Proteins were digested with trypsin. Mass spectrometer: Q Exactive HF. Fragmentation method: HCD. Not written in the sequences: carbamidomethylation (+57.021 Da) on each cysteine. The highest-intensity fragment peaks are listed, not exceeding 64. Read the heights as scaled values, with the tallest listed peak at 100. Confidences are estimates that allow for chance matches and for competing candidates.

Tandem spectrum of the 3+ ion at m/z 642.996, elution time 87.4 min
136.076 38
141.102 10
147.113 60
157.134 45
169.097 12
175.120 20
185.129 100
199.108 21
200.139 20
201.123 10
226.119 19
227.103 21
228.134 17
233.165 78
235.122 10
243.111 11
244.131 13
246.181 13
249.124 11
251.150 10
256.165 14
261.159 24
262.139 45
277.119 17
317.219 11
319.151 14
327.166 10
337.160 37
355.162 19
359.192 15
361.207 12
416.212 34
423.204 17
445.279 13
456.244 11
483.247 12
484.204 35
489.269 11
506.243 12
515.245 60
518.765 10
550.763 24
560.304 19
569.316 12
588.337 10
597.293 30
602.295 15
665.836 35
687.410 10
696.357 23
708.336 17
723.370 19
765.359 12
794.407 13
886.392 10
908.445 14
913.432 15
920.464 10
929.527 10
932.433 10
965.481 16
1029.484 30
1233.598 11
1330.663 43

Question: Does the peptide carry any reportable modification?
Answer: No modification to report.

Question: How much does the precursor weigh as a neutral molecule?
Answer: It comes to 1925.966 Da, via (m/z − 1.00728) × 3.

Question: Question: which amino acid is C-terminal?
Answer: Lysine (K)

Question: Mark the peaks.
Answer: {"y1": 147.113, "y2": 246.181, "y3": 317.219, "y4": 445.279, "y5": 560.304, "y6": 723.370, "y7": 794.407, "y8": 908.445, "y12": 1330.663, "y12++": 665.836, "b2": 261.159, "b8": 920.464, "a2": 233.165, "int AQH": 337.160, "Imm-Y": 136.076}

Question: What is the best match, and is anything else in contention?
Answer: LFAQHPPEVNAYDQAVK
Estimated confidence: very high

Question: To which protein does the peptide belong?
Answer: Ig-like domain-containing protein (igcm-3, A7LPD6, Caenorhabditis elegans), residues 566 to 582.

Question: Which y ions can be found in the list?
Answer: y1, y2, y3, y4, y5, y6, y7, y8 and y12.

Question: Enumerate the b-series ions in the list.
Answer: b2 and b8.